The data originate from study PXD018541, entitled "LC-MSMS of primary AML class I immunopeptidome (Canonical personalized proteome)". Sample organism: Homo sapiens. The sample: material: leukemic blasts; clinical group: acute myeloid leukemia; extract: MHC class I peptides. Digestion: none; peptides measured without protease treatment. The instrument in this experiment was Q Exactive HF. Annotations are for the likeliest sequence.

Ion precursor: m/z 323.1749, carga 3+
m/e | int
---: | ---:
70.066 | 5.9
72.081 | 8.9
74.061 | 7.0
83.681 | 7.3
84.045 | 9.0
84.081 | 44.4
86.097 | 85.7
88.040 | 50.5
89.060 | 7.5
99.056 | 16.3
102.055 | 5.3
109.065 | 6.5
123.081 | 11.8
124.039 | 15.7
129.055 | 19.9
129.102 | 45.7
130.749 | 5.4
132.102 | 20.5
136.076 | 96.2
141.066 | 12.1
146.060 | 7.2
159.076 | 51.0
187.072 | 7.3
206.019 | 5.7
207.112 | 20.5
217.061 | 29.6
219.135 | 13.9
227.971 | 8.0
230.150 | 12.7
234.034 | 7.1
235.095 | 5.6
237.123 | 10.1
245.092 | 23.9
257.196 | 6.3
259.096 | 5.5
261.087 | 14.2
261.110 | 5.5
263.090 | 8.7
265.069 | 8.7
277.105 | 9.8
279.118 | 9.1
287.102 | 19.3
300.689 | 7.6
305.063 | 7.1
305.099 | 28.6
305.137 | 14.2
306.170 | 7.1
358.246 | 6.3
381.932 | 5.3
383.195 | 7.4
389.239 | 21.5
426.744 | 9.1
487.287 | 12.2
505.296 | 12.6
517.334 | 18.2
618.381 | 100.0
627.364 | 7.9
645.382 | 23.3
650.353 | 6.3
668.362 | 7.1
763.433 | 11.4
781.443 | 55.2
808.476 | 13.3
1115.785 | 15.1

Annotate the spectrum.
132.102: y1 +L, 389.239: y3 +KE, 517.334: y4 +K, 618.381: y5 +T, 781.443: y6 +Y, 426.744: y7(2+) +A, 187.072: b2 +DA, 300.689: y5-H2O(2+), 763.433: y6-H2O, 88.040: a1, 159.076: a2, 230.150: int(TK), 257.196: int(KK), 358.246: int(TKK), 487.287: int(TKKE), 74.061: T immonium, 84.045: E-H2O immonium, 84.081: K-NH3 immonium, 86.097: L/I immonium, 102.055: E immonium, 136.076: Y immonium

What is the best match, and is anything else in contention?
DAYTKKEL
Confidence in the match: 0.99

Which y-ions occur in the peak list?
y1, y3, y4, y5, y6 and y7.

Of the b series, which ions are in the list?
b2.

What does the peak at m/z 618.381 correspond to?
For m/z 618.381, the assignment is y5: the last 5 residues (TKKEL), charge 1+.

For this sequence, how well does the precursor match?
By calculation the m/z is 323.1747, which means an error of +0.7 ppm.